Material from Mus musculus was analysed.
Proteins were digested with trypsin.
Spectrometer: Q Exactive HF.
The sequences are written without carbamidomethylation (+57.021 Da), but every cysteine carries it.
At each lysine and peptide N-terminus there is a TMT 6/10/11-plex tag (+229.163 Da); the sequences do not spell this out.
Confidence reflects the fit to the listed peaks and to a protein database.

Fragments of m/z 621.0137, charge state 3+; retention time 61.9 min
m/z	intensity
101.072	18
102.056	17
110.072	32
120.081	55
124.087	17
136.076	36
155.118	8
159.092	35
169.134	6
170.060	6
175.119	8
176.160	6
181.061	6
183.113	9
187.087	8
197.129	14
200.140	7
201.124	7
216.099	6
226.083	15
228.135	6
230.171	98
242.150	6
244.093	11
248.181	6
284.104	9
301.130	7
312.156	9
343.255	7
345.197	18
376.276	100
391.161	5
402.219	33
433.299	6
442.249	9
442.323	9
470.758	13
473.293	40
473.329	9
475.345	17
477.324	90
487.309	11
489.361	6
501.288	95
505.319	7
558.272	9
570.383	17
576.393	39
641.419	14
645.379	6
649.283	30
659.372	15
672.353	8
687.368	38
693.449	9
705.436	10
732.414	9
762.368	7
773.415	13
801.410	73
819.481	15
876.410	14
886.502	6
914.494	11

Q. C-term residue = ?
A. Lysine (K).

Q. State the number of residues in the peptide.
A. The peptide is 12 residues long.

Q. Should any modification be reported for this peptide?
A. No, nothing to report.

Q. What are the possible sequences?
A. DGVWNLQNEVTK, probability 99%

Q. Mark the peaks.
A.
  101.072 imm(Q)
  102.056 imm(E)
  159.092 imm(W)
  183.113 int(VT-H2O)
  200.140 int(NL-CO)
  201.124 int(VT)
  216.099 int(NE-CO)
  226.083 int(NE-H2O)
  228.135 int(NL)
  230.171 tag ion
  242.150 int(LQ)
  244.093 int(NE)
  301.130 int(WN)
  345.197 b1
  376.276 y1
  402.219 b2
  473.293 a3
  477.324 y2
  501.288 b3
  576.393 y3
  659.372 a4
  687.368 b4
  705.436 y4
  773.415 a5
  801.410 b5
  819.481 y5
  886.502 a6
  914.494 b6

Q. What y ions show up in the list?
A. y1, y2, y3, y4 and y5.